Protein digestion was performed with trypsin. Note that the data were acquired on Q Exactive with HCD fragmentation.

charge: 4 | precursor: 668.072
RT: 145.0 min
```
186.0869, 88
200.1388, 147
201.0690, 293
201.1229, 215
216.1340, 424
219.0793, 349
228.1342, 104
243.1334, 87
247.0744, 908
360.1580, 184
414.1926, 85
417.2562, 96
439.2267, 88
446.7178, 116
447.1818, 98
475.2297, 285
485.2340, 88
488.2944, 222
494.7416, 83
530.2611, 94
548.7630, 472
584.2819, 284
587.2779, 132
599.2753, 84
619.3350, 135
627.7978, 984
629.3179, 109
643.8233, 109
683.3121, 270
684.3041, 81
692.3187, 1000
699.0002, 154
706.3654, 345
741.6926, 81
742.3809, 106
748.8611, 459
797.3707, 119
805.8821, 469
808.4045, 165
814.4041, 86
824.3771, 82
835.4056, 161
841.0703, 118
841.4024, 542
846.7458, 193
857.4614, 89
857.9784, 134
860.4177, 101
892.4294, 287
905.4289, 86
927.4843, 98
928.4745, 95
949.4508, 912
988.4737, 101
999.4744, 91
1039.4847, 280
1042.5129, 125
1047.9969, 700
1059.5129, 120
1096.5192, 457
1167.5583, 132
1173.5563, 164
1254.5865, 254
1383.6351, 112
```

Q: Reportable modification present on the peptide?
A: No reportable modification.

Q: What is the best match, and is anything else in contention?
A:
* MDLSKPSTQANLESAFGGESMANRK 99%

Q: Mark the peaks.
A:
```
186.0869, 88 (int(AN))
200.1388, 147 (int(NL-CO))
201.0690, 293 (unknown)
201.1229, 215 (int(LS))
216.1340, 424 (int(SK))
219.0793, 349 (a2)
228.1342, 104 (int(NL))
243.1334, 87 (int(LE))
247.0744, 908 (b2)
360.1580, 184 (b3)
414.1926, 85 (unknown)
417.2562, 96 (y3)
439.2267, 88 (unknown)
446.7178, 116 (y8++)
447.1818, 98 (unknown)
475.2297, 285 (y9++)
485.2340, 88 (int(PSTQA))
488.2944, 222 (y4)
494.7416, 83 (b9++)
530.2611, 94 (b10++)
548.7630, 472 (y10++)
584.2819, 284 (y11++)
587.2779, 132 (b11++)
599.2753, 84 (int(PSTQAN))
619.3350, 135 (y5)
627.7978, 984 (y12++)
629.3179, 109 (unknown)
643.8233, 109 (b12++)
683.3121, 270 (y13-H2O++)
684.3041, 81 (unknown)
692.3187, 1000 (y13++)
699.0002, 154 (y20+++)
706.3654, 345 (y6)
741.6926, 81 (y21+++)
742.3809, 106 (unknown)
748.8611, 459 (y14++)
797.3707, 119 (y15-NH3++)
805.8821, 469 (y15++)
808.4045, 165 (y23+++)
814.4041, 86 (unknown)
824.3771, 82 (unknown)
835.4056, 161 (y7)
841.0703, 118 (unknown)
841.4024, 542 (y16++)
846.7458, 193 (y24+++)
857.4614, 89 (unknown)
857.9784, 134 (unknown)
860.4177, 101 (b8)
892.4294, 287 (y8)
905.4289, 86 (y17++)
927.4843, 98 (unknown)
928.4745, 95 (unknown)
949.4508, 912 (y9)
988.4737, 101 (b9)
999.4744, 91 (y19++)
1039.4847, 280 (y20-NH3++)
1042.5129, 125 (unknown)
1047.9969, 700 (y20++)
1059.5129, 120 (b10)
1096.5192, 457 (y10)
1167.5583, 132 (y11)
1173.5563, 164 (b11)
1254.5865, 254 (y12)
1383.6351, 112 (y13)
```